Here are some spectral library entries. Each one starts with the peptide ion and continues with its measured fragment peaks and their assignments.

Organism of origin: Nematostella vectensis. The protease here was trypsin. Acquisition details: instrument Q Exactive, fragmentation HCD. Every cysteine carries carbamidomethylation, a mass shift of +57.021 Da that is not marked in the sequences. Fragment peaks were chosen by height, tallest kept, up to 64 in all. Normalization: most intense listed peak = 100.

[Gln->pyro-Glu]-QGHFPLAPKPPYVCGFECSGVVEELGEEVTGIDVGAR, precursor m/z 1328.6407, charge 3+
303.177	16	y3+
306.120	36	b3+
402.247	33	y4+
425.192	47	a4+
453.186	71	b4+
517.273	35	y5+
663.321	63	b6+
687.379	43	y7+
734.359	88	b7+
761.395	26	?
788.429	46	y8+
887.493	35	y9+
941.512	13	b9-H2O+
954.484	13	?
954.974	14	b17++
1016.529	35	y10+
1107.015	13	b20++
1142.533	26	?
1145.571	37	y11+
1156.537	37	b21++
1173.621	28	?
1202.604	100	y12+
1206.580	15	?
1229.616	28	?
1253.159	25	?
1253.416	58	?
1253.666	80	?
1254.438	39	?
1266.942	36	?
1270.606	30	b23++
1277.196	49	?
1277.680	76	?
1278.147	50	?
1279.673	32	?
1284.394	17	?
1284.691	45	?
1285.662	25	?
1286.721	79	?
1295.096	36	?
1312.698	70	?
1315.677	39	y13+
1323.287	25	?
1323.650	35	?
1335.096	15	b24++
1335.618	36	?
1360.700	64	?
1369.738	14	?
1391.661	30	b25++
1426.754	23	?
1430.737	26	?
1444.717	29	y14+
1445.748	13	?
1513.204	28	y28++
1520.131	14	?
1549.734	15	?
1573.752	45	y15+
1612.774	33	?
1626.271	13	?
1628.840	13	?
1646.847	25	?
1672.844	48	y16+
1689.319	14	?
1766.355	28	y33++
1813.849	15	?
Reliability: secure

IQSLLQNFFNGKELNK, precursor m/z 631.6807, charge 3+
131.118	40	?
136.076	14	?
141.066	19	?
143.118	14	?
147.113	28	y1+
157.134	21	?
159.077	29	?
173.129	39	?
183.150	20	?
185.129	32	?
187.072	29	?
187.144	11	?
199.180	11	?
201.123	60	?
208.096	16	?
211.144	33	?
216.098	11	?
225.123	31	b2-NH3+
240.134	18	?
242.150	65	b2+
253.130	20	?
258.145	31	?
261.156	29	y2+
266.162	14	?
272.161	11	?
276.157	14	?
284.172	25	?
300.155	27	?
310.212	15	?
311.171	21	b3-H2O+
314.207	12	int(SLL)
329.181	25	b3+
375.224	11	?
383.239	12	?
469.237	11	?
503.282	11	y4+
553.833	66	?
589.357	11	?
605.816	15	y10++
660.841	15	y11-H2O++
661.336	25	y11-NH3++
668.390	12	?
669.844	11	y11++
670.342	11	y11++ M+1
688.400	13	y6+
698.383	40	?
707.370	16	?
726.386	23	y12++
727.375	15	?
797.452	53	b7+
802.439	22	y7+
810.398	11	?
822.397	33	?
826.442	44	y14++
828.408	11	?
882.461	11	?
896.522	35	?
949.510	26	y8+
951.439	41	?
1009.596	12	?
1096.579	15	y9+
1106.656	100	?
1177.698	18	?
1210.621	28	y10+
Reliability: secure

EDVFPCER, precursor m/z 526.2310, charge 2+
74.061	5	?
84.045	8	imm. E-H2O
84.081	24	?
85.040	3	?
86.097	100	?
87.056	13	?
88.040	5	imm. D
101.071	12	?
102.055	6	a1+
104.053	3	?
110.072	10	?
120.081	52	imm. F
129.102	36	?
130.086	9	?
136.076	24	?
147.113	16	?
155.118	3	?
167.092	3	?
169.133	3	?
173.129	16	?
175.119	13	y1+
181.061	3	?
183.112	5	?
185.129	4	?
185.165	5	?
191.081	2	?
199.070	4	?
200.139	4	?
201.123	11	?
202.082	3	?
214.154	7	?
215.139	3	?
216.098	6	?
217.082	4	a2+
218.150	13	?
219.150	4	?
227.066	6	b2-H2O+
228.134	3	?
233.092	4	?
245.077	18	b2+
250.119	5	?
251.103	48	?
279.098	9	?
281.126	12	y4++
298.138	8	?
315.167	5	?
326.134	4	b3-H2O+
327.132	2	?
344.145	6	b3+
354.660	4	y5++
476.283	13	?
516.776	3	?
534.777	2	?
561.245	43	y4+
575.353	12	?
613.320	3	?
648.338	5	?
708.312	10	y5+
738.413	9	?
759.434	3	?
807.379	3	y6+
837.436	3	?
852.458	8	?
939.495	5	?
Reliability: probable

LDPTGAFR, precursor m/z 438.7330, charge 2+
61.255	1	?
70.066	100	imm. P
72.081	7	?
73.743	1	?
73.748	6	?
74.061	5	imm. T
84.045	5	?
84.081	5	?
86.097	67	imm. L/I
87.056	2	?
88.040	2	imm. D
101.071	4	?
102.055	3	?
110.071	2	?
116.071	2	?
119.082	2	?
120.081	10	imm. F
129.102	7	?
130.086	3	?
136.076	2	?
143.118	2	?
147.112	4	?
157.133	5	?
158.092	2	y1-NH3+
159.091	5	?
159.112	4	?
171.113	21	int(PT-CO)
173.129	2	?
175.119	9	y1+
183.113	16	?
185.092	2	?
187.144	16	?
197.128	2	?
199.108	18	int(PT)
199.180	2	?
201.123	25	a2+
215.139	4	?
229.118	17	b2+
267.145	2	y5-H2O++
281.142	2	?
305.160	2	y2-NH3+
315.671	4	y6-H2O++
322.187	1	y2+
324.676	94	y6++
326.171	2	b3+
364.671	1	?
393.224	2	y3+
416.158	2	?
441.269	1	?
450.246	34	y4+
491.266	1	?
533.283	3	y5-H2O+
551.293	34	y5+
561.278	7	?
630.340	2	y6-H2O+
648.346	27	y6+
661.332	3	?
Reliability: secure

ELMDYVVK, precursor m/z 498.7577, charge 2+
70.066	11	?
72.082	13	imm. V
73.173	2	?
73.175	8	?
73.180	22	?
84.045	11	imm. E-H2O
84.081	12	imm. K-NH3
86.097	63	imm. L/I
97.935	3	?
102.055	12	a1+
104.053	100	imm. M
110.071	10	?
120.081	16	?
129.066	7	?
129.102	20	y1-H2O+
130.086	28	y1-NH3+
136.076	15	imm. Y
141.066	8	?
147.113	39	y1+
147.124	2	?
153.077	7	?
173.056	8	?
175.119	10	?
181.072	12	?
183.149	2	?
197.110	2	?
197.128	74	?
201.069	3	?
207.076	2	?
215.119	2	?
215.139	60	a2+
219.079	3	int(MD-CO)
223.156	3	?
225.123	12	b2-H2O+
228.170	3	y2-H2O+
243.134	11	b2+
246.158	3	?
246.181	41	y2+
247.074	16	int(MD)
251.103	2	int(DY-CO)
251.151	2	?
263.138	4	int(YV)
272.172	9	?
279.031	2	?
279.095	12	int(DY)
345.250	9	y3+
353.694	6	?
356.164	14	b3-H2O+
377.693	3	y6++
378.163	16	int(DYV)
385.254	3	?
410.137	20	int(MDY)
425.183	3	?
471.191	17	b4-H2O+
476.277	3	?
477.230	2	?
481.213	8	?
508.313	25	y4+
509.205	9	int(MDYV)
608.273	3	?
623.340	49	y5+
701.403	9	?
754.377	31	y6+
814.488	6	?
Reliability: secure